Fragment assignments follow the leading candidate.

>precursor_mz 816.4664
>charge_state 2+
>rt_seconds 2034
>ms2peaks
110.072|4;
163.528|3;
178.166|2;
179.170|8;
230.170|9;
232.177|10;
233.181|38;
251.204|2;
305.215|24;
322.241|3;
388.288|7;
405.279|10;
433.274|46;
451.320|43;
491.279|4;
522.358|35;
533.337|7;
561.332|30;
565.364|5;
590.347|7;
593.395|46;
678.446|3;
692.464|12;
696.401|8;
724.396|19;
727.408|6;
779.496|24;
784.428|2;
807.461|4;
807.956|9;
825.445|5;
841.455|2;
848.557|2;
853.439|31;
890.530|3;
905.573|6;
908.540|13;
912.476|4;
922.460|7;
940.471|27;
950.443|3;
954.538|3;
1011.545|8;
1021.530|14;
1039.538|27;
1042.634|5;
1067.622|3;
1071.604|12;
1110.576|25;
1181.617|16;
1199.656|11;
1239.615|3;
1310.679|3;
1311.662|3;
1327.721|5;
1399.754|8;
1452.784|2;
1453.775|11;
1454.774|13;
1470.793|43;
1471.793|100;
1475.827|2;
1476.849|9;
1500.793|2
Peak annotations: 451.32: y1; 522.36: y2; 593.40: y3; 692.46: y4; 779.50: y5; 908.54: y6; 1071.60: y7; 1199.66: y8; 433.27: b1; 561.33: b2; 724.40: b3; 853.44: b4; 940.47: b5; 1039.54: b6; 1110.58: b7; 1181.62: b8; 890.53: y6-H2O; 922.46: b5-H2O; 1021.53: b6-H2O; 405.28: a1; 533.34: a2; 696.40: a3; 825.45: a4; 912.48: a5; 1011.55: a6; 807.46: p-H2O++; 807.96: p-NH3++; 305.22: intact tag
Rank 1: [TMTpro]-QQYESVAAK[TMTpro] (almost certain)
Elemental formula: C60[13C]14H120N14[15N]4O22
Theoretical neutral mass: 1630.9176 Da
Matched intensity: 60%
Precursor neutral mass: 1630.918 Da
Likely co-fragmented peptide: [TMTpro]-EGVHGGLINK[TMTpro], 2+, precursor 816.49. Ions: 491.28: b2; 565.36: y2; 590.35: b3; 678.45: y3; 727.41: b4; 784.43: b5; 841.46: b6; 848.56: y5; 905.57: y6; 954.54: b7; 1042.63: y7; 1067.62: b8

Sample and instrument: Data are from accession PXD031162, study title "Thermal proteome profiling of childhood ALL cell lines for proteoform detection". Sample organism: Homo sapiens. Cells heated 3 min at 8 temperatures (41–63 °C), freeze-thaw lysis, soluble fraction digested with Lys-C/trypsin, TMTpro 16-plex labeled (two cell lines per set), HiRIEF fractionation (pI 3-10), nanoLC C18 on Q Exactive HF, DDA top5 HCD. Sample details: material: cells; health: childhood B cell precursor acute lymphoblastic leukemia; extract: soluble protein after heat treatment; fraction: 55. Digested with trypsin. How were the spectra acquired? On Q Exactive HF, using HCD.